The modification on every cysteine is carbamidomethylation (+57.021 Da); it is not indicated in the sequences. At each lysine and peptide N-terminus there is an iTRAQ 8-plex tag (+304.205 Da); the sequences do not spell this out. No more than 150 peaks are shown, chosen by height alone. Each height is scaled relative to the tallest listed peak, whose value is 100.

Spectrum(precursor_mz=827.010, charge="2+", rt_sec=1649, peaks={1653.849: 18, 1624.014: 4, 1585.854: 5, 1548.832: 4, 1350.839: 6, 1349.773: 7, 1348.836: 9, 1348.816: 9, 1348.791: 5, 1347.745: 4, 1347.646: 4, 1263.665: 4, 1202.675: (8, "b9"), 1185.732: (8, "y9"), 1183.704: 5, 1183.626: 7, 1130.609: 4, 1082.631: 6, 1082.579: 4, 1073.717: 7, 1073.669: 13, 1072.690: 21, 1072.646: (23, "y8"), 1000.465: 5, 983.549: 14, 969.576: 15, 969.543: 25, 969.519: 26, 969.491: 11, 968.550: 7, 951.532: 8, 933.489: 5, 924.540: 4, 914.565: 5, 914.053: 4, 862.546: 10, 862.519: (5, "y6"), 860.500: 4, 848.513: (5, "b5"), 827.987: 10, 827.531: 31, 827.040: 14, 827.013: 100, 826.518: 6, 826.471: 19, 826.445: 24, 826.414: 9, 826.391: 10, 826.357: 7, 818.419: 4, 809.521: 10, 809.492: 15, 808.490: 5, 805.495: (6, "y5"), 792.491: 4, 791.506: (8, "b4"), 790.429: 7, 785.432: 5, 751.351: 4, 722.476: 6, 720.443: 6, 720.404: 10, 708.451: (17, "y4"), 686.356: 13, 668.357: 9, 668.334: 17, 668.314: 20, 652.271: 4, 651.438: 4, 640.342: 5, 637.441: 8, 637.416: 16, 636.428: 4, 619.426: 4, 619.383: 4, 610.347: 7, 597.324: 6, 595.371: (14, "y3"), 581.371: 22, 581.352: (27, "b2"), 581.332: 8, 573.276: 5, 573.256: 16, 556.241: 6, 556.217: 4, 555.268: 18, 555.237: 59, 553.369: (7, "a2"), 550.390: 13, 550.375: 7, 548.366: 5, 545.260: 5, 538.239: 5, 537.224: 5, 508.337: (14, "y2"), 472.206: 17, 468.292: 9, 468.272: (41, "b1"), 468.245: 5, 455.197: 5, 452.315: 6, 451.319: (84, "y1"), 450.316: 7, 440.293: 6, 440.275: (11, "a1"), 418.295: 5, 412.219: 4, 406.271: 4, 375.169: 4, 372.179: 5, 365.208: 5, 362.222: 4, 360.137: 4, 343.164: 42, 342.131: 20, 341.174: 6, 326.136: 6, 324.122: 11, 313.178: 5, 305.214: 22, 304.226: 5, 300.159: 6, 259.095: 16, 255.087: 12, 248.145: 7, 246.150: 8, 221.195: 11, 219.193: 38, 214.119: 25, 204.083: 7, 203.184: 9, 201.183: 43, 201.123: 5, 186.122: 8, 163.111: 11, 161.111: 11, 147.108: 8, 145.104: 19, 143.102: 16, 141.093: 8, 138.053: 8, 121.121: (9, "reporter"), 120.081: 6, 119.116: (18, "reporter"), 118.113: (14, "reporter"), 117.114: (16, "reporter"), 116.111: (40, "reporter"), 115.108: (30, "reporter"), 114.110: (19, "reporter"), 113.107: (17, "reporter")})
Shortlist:
1. YLPLGPISGK (0.99)
Molecular formula: C64[13C]14H129N17[15N]2O19 | Intensity explained: 24% | Cleavages seen: 8 of 9 | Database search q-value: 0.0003 | Observed mass: 1652.005 Da | Order not fixed by the main ion series: P3-L4

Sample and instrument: Sample: Arachis hypogaea. Sample conditions: run type: fraction series; material: shell; extract: high-pH reversed-phase peptide fraction; itraq channels: mixed treatment conditions. The protein sample was treated with trypsin for digestion. Data were collected on TripleTOF 5600.